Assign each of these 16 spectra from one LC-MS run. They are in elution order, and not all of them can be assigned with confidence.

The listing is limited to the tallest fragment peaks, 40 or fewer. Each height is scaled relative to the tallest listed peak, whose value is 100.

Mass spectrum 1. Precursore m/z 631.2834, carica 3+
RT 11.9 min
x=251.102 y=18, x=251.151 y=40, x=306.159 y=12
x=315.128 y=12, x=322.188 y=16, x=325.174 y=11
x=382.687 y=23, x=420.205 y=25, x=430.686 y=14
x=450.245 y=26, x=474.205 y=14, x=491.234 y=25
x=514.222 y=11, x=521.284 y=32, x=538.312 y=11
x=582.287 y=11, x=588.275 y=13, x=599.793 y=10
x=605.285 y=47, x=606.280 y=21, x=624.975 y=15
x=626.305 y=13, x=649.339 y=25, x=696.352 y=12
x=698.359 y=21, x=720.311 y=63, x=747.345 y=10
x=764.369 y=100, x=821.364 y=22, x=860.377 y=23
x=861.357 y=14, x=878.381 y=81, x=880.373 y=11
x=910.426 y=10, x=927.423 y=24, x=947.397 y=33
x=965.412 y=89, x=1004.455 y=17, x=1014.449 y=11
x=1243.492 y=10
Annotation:
764.37  b7
965.41  y9
878.38  y8
720.31  y6
605.29  y5
251.15  b2
947.40  y9-18
521.28  b5
450.25  b4
649.34  b6
420.21  y3
491.23  y4
927.42  b8
382.69  b7^2
860.38  y8-18
821.36  y7
251.10  internal-YS
322.19  b3
430.69  y8-18^2
474.21  y4-17
861.36  y8-17
306.16  y2
315.13  internal-AQD
325.17  b6^2
1014.45  b9
747.35  b7-17
1243.49  y11
Leading candidate: LHAQAQDYSGTDNANMR [0.99]
Modifications: none | Mass error: +0.3 ppm | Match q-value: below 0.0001 | Protein's organism: Myxococcus xanthus | Residues the ladder does not order: L1-H2, M16-R17

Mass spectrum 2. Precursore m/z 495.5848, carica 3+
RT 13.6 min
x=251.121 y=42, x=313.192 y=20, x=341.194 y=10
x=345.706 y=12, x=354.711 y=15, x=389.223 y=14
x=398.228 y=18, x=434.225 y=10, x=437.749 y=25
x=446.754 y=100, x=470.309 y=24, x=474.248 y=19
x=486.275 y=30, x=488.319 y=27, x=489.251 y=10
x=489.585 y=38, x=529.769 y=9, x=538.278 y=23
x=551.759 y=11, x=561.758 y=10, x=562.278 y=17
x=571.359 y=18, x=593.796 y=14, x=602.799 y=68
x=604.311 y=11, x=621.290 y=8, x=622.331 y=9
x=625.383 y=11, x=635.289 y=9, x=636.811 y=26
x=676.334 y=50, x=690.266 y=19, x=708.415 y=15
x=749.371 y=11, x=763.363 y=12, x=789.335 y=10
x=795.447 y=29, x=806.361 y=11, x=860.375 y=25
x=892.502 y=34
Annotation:
446.75  y8-18^2
489.59  prec-18^3
892.50  y8-18
488.32  y4
860.38  b8
470.31  y4-18
313.19  y5^2
690.27  b6
625.38  y5
789.34  b7
Leading candidate: SSDREDVAHTVLR [0.90]
Modifications: none | Mass error: -3.6 ppm | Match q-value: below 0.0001 | Protein's organism: Myxococcus xanthus | Residues the ladder does not order: S1-D6, T10-R13

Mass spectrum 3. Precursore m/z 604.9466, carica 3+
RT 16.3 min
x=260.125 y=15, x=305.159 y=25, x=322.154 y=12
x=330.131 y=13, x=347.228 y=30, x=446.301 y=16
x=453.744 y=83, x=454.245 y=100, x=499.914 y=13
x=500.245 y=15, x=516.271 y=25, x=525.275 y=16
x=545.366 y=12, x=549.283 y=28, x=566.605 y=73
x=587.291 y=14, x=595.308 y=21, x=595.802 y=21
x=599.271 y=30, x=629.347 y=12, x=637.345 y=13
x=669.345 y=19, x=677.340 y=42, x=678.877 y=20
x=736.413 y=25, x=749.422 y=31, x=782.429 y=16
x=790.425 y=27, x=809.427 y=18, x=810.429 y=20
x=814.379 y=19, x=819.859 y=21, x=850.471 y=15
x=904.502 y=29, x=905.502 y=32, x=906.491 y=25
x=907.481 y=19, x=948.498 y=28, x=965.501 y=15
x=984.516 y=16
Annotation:
566.61  y13^3
599.27  prec-17^3
305.16  y4^2
819.86  b13^2
814.38  b7
500.25  y7^2
499.91  y11^3
Leading candidate: DAERENVFNEYRDR [0.60]
Further peaks fit a co-eluting peptide: SATGTLQQVM[Oxidation]R, 2+, precursor 604.30. Ions: b3 260.13, y2 322.15, y4 549.28, y5 677.34, y6 790.43, y8 948.50

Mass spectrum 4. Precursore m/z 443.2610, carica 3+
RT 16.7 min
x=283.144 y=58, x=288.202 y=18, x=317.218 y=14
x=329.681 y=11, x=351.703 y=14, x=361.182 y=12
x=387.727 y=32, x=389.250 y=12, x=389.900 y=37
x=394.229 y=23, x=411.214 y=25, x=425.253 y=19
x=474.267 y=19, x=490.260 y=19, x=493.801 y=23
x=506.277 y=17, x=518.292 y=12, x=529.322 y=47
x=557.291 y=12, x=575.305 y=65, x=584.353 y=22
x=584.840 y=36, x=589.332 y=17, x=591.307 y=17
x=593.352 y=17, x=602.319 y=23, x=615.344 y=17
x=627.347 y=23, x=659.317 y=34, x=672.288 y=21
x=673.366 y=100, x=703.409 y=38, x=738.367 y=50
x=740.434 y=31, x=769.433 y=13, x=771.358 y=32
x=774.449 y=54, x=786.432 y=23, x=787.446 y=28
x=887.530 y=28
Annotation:
774.45  y7
529.32  y10^2
703.41  y6
584.84  y11-17^2
387.73  y7^2
887.53  y8
493.80  y9^2
593.35  y11^2
Leading candidate: AAQAVLAGTKLER [0.98]
Modifications: none | Mass error: -0.6 ppm | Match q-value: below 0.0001 | Protein's organism: Myxococcus xanthus | Residues the ladder does not order: G8-R13
Further peaks fit a co-eluting peptide: VLREELVNAASK, 3+, precursor 443.59. Ions: y5 490.26, y6 589.33, b5 627.35, b6 740.43

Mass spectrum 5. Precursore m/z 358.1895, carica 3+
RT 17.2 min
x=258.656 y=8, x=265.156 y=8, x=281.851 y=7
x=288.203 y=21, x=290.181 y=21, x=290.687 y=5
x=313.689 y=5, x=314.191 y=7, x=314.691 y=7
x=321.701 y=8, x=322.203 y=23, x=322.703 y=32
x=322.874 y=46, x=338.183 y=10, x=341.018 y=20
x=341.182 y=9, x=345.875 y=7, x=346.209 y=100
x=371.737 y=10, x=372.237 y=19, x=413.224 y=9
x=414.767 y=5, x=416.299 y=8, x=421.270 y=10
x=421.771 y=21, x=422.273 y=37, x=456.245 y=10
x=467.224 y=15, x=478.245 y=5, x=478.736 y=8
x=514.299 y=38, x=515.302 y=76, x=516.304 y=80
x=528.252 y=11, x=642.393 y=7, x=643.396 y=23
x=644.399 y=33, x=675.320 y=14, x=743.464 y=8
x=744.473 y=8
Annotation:
675.32  y5
528.25  y4
413.22  y3
478.74  y8-17^2
478.25  y8-18^2
Leading candidate: VQGLFDTHR [0.90]
Modifications: none | Mass error: +0.5 ppm | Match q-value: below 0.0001 | Protein's organism: Myxococcus xanthus | Residues the ladder does not order: V1-L4, T7-R9

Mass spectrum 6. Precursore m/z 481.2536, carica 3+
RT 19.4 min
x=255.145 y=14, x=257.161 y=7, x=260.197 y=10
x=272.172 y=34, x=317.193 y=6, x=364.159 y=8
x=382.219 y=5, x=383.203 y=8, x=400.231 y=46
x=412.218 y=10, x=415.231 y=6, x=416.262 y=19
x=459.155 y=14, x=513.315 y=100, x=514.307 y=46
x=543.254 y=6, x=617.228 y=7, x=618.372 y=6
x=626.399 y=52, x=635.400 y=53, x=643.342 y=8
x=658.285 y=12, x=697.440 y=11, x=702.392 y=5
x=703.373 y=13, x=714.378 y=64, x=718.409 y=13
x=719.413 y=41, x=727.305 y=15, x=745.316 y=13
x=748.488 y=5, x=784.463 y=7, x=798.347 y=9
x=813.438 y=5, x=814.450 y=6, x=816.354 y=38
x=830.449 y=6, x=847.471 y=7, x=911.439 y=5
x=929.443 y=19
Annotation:
513.32  y4
626.40  y5
400.23  y3
816.35  b8
272.17  y2
929.44  b9
727.31  b7-18
459.16  internal-PDMD
255.15  y2-17
745.32  b7
658.29  b6
697.44  y6
412.22  b4
798.35  b8-18
383.20  y3-17
364.16  b7-18^2
257.16  y4^2
617.23  internal-PDMDSA
784.46  y7
543.25  b5
382.22  y3-18
911.44  b9-18
Leading candidate: KAPDMDSALIQPR [0.99]
Modifications: none | Mass error: -0.4 ppm | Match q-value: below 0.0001 | Protein's organism: Myxococcus xanthus | Residues the ladder does not order: K1-D4, P12-R13

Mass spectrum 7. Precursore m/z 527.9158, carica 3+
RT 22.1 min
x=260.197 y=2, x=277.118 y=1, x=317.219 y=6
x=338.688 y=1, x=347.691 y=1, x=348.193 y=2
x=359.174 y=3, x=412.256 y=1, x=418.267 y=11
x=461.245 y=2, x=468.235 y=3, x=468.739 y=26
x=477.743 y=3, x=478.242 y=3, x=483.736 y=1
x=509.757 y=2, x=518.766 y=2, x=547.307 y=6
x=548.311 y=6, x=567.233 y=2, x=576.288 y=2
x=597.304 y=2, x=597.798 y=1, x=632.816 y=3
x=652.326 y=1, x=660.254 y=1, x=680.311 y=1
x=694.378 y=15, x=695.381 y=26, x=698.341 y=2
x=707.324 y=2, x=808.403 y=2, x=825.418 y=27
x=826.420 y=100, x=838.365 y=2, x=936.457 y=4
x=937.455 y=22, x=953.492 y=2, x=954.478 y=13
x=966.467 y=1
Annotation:
632.82  y12^2
698.34  y13^2
461.25  y5
838.37  y8
597.30  y11^2
966.47  y9
483.74  y9^2
Leading candidate: DAMANLKDFDGATGR [0.90]
Modifications: none | Mass error: +0.2 ppm | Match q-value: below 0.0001 | Protein's organism: Myxococcus xanthus | Residues the ladder does not order: D1-A2, N5-L6, D8-D10, G11-R15
Further peaks fit a co-eluting peptide: VQMFETGIK, 2+, precursor 526.78. Ions: y2 260.20, y3 317.22, b3 359.17, y4 418.27, y5 547.31, y6 694.38, y7 825.42

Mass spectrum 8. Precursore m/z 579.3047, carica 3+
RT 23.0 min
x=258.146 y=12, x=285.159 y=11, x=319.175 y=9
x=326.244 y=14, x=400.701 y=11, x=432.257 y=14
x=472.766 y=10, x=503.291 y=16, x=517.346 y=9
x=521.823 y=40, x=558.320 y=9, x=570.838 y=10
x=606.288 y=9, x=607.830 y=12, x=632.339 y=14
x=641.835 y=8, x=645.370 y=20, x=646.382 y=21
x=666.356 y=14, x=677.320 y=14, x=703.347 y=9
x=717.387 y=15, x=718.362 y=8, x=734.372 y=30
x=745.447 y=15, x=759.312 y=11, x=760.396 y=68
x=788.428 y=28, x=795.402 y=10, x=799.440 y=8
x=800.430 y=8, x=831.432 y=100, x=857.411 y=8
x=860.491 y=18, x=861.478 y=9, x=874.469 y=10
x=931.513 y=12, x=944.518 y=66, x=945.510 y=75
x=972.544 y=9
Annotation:
503.29  y5
432.26  y4
666.36  y6
795.40  y7
319.18  y3
Leading candidate: ASGNILKQEEYALSGR [0.90]
Modifications: none | Mass error: +1.3 ppm | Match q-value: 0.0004 | Protein's organism: Myxococcus xanthus | Residues the ladder does not order: A1-E9, S14-R16

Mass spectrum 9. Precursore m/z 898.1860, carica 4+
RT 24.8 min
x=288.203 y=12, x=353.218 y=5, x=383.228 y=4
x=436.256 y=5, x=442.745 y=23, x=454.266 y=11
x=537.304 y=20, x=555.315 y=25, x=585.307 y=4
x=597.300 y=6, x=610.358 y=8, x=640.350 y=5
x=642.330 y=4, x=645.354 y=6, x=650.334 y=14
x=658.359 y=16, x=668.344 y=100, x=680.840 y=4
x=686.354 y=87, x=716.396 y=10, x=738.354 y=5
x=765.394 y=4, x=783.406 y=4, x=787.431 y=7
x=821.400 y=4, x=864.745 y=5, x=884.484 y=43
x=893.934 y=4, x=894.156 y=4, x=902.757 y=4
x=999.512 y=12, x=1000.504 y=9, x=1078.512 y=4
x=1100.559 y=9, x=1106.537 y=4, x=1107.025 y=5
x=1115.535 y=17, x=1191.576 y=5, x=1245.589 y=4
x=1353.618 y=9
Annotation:
884.48  y8
442.75  y8^2
1115.54  b22^2
288.20  y2
999.51  y9
716.40  y6
1100.56  y10
1353.62  b26^2
787.43  y7
645.35  y5
1191.58  b12
1107.03  b22-17^2
1078.51  b21-17^2
902.76  b26^3
893.93  prec-17^4
821.40  y31^4
680.84  y12^2
1245.59  b24^2
Leading candidate: LGHGPDAKETANPPVHVYDSSGPYTDPAAELDLR [0.90]
Modifications: none | Mass error: +0.8 ppm | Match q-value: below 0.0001 | Protein's organism: Myxococcus xanthus | Residues the ladder does not order: L1-H3, G4-N12, P13-G22, P23-Y24, E30-D32, L33-R34

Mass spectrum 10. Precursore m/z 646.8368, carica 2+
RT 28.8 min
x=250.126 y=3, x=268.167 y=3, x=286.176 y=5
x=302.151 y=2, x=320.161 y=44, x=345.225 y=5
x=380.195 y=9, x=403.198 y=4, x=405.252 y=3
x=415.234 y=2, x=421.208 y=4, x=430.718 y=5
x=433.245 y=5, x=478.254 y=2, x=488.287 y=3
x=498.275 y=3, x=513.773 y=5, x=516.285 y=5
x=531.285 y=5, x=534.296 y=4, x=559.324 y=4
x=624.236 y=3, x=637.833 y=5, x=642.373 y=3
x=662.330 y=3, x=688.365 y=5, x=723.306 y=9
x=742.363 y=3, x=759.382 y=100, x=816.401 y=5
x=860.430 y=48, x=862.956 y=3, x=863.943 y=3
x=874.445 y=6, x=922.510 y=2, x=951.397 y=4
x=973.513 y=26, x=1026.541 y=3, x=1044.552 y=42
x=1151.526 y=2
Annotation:
759.38  y7
860.43  y8
320.16  b3
1044.55  y10
973.51  y9
380.20  y7^2
286.18  internal-ALT
637.83  prec-18^2
531.29  y5
433.25  b4
430.72  y8^2
513.77  y10-18^2
345.23  y3
516.29  b5-18
534.30  b5
405.25  a4
1026.54  y10-18
268.17  internal-ALT-18
662.33  y6
742.36  y7-17
478.25  y9-18^2
302.15  b3-18
415.23  b4-18
Leading candidate: TFALTPMGEGLR [0.99]
Modifications: none | Mass error: -0.3 ppm | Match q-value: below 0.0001 | Protein's organism: Myxococcus xanthus | Residues the ladder does not order: T1-F2, G8-E9, G10-R12
Further peaks fit a co-eluting peptide: EHGEGGGVPMIWEAVQNK, 3+, precursor 646.64. Ions: y4 488.29, y5 559.32, b7 624.24, y6 688.37, b8 723.31, y7 874.45, b10 951.40

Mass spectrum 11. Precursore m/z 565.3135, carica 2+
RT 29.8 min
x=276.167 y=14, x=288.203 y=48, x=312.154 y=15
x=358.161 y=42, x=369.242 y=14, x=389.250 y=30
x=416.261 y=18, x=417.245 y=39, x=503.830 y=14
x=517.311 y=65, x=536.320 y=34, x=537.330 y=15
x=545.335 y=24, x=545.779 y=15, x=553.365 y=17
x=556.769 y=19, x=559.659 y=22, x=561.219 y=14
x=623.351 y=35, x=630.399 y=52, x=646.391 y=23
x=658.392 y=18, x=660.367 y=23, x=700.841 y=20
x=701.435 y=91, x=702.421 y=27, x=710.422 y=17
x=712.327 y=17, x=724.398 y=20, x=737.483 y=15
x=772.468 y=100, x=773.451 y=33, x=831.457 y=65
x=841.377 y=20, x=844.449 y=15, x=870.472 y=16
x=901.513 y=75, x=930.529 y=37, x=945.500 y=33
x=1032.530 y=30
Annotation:
772.47  y7
701.44  y6
901.51  y8
517.31  y4
630.40  y5
288.20  y2
358.16  b3
416.26  y3
Leading candidate: DLEAALTQLR [0.99]
Modifications: none | Mass error: -1.3 ppm | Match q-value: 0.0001 | Protein's organism: Myxococcus xanthus | Residues the ladder does not order: D1-L2, L9-R10

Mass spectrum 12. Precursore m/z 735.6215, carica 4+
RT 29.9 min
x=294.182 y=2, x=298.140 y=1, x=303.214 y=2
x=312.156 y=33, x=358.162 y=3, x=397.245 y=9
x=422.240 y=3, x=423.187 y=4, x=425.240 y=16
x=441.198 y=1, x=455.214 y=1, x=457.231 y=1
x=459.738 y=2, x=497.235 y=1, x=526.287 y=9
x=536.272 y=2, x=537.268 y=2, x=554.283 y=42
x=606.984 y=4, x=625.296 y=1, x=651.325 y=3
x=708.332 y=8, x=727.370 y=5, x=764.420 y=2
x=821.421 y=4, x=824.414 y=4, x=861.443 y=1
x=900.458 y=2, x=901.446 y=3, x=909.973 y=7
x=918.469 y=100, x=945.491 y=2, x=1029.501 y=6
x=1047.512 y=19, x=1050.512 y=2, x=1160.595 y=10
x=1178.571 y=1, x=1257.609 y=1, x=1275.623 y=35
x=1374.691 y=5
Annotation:
909.97  y16^2
824.41  b8
606.98  y16^3
945.49  y17^2
1050.51  b10
303.21  y2
861.44  y15^2
Leading candidate: SPLPSEVNPEAPSGLDQLFDKATQDKR [0.60]

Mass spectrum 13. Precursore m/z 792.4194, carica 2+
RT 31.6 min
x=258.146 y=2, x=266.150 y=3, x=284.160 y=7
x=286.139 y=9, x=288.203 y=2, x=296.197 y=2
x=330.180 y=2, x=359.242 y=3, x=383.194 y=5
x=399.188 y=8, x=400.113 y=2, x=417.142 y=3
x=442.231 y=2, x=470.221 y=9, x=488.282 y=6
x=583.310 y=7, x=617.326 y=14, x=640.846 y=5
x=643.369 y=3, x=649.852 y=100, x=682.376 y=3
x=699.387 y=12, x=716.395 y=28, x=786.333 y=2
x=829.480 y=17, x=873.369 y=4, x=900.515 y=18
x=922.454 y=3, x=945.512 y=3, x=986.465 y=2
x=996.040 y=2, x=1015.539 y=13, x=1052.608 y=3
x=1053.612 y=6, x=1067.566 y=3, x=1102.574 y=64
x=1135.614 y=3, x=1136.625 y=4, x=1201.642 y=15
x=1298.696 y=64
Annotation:
649.85  y12^2
1102.57  y10
1298.70  y12
716.40  y6
900.52  y8
829.48  y7
1201.64  y11
617.33  y5
1015.54  y9
699.39  y13^2
470.22  internal-PVSDA
286.14  b3
399.19  internal-PVSD
583.31  internal-PVSDAI
284.16  internal-PVS
488.28  y4
383.19  b4
640.85  y12-18^2
359.24  y3
266.15  internal-PVS-18
258.15  a3
288.20  y2
296.20  internal-VPV
Leading candidate: GEVPVSDAIVEEALR [0.99]
Modifications: none | Mass error: +2.5 ppm | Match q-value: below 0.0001 | Protein's organism: Myxococcus xanthus | Residues the ladder does not order: G1-E2, L14-R15

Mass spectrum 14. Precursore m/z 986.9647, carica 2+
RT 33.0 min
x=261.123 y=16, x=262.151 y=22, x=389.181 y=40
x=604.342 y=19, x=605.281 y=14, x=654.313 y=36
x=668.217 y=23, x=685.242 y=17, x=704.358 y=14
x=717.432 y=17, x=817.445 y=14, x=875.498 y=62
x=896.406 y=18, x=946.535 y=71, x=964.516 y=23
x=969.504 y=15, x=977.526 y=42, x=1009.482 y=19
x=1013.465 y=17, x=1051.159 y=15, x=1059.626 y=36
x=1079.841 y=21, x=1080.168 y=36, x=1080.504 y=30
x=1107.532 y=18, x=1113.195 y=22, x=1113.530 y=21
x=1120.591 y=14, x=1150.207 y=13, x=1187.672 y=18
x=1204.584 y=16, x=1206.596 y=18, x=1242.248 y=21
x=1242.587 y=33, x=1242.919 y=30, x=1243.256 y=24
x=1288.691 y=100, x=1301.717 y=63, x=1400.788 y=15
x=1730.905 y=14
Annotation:
1288.69  y12
964.52  y8
668.22  b7-17
262.15  y2
685.24  b7
1120.59  y10
704.36  y6
817.45  y7
605.28  y5
Leading candidate: GPGDDNEPAGVFIVDLDSR [0.90]
Modifications: none | Mass error: -1.3 ppm | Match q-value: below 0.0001 | Protein's organism: Myxococcus xanthus | Residues the ladder does not order: G1-E7, P8-A9, G10-V11, D15-D17, S18-R19
Further peaks fit a co-eluting peptide: QLTDNVNQLAGTLTSQLR, 2+, precursor 986.53. Ions: y5 604.34, y8 875.50, y9 946.54, y11 1187.67, y12 1301.72, y13 1400.79, y16 1730.91

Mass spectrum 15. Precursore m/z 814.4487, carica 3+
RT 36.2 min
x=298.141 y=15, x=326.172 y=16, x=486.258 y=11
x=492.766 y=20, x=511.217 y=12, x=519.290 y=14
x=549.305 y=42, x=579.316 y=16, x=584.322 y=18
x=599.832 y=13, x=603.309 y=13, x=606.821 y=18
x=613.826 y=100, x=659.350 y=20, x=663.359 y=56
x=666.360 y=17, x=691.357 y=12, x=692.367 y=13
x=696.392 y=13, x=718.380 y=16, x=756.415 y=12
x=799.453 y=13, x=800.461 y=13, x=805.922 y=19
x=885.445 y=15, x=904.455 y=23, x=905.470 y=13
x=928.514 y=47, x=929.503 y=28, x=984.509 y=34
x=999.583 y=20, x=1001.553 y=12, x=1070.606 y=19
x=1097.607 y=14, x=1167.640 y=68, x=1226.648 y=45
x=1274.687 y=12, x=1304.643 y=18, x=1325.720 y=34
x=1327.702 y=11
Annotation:
1167.64  y11
928.51  y8
584.32  y11^2
718.38  y6
696.39  b7
1274.69  b13
486.26  b5
Leading candidate: LAETAPIPAPEALPAAPLSLDEVR [0.60]

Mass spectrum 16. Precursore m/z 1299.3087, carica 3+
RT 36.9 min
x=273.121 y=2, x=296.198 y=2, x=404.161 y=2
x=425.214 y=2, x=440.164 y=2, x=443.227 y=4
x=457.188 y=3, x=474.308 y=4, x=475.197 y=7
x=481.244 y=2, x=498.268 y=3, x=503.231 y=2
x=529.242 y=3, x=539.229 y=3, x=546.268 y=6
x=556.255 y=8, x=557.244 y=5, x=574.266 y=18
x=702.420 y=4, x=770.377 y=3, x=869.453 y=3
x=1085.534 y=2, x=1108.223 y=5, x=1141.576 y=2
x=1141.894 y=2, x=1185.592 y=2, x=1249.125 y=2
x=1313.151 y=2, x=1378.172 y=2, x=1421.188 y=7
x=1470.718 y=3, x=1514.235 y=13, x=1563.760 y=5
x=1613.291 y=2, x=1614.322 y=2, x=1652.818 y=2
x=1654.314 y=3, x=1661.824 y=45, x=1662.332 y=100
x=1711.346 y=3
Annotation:
1662.33  y31^2 M+1
1661.82  y31^2
574.27  b6
1514.24  y28^2
556.26  b6-18
1421.19  y26^2
475.20  b5
546.27  a6
1563.76  y29^2
557.24  b6-17
702.42  y6
474.31  y4
1470.72  y27^2
457.19  b5-18
770.38  b8
869.45  b9
1654.31  b32^2
1711.35  y32^2
1249.13  y23^2
1313.15  y24^2
1613.29  y30^2
1141.58  y20^2
404.16  internal-MGSQ
1652.82  y31-18^2
273.12  internal-GSQ
296.20  internal-VPV
Leading candidate: AMGSQVPVVSVSEQGASIYSASEVARDEFPDLDVSLR [0.90]
Modifications: none | Mass error: +2.5 ppm | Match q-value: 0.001 | Protein's organism: Myxococcus xanthus | Residues the ladder does not order: A1-Q5, S12-E13, G15-S17, I18-D31, V34-R37

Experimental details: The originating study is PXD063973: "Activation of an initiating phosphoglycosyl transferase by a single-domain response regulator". Sample from Myxococcus xanthus DK 1622. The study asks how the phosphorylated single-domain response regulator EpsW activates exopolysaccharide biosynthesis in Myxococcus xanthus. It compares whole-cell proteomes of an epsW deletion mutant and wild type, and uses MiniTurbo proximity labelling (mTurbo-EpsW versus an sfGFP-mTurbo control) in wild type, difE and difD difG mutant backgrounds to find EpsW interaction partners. Experimental condition: strain: DK1622 background; material: cells. Protease used: trypsin. Instrument: Orbitrap Exploris 480; fragmentation: HCD.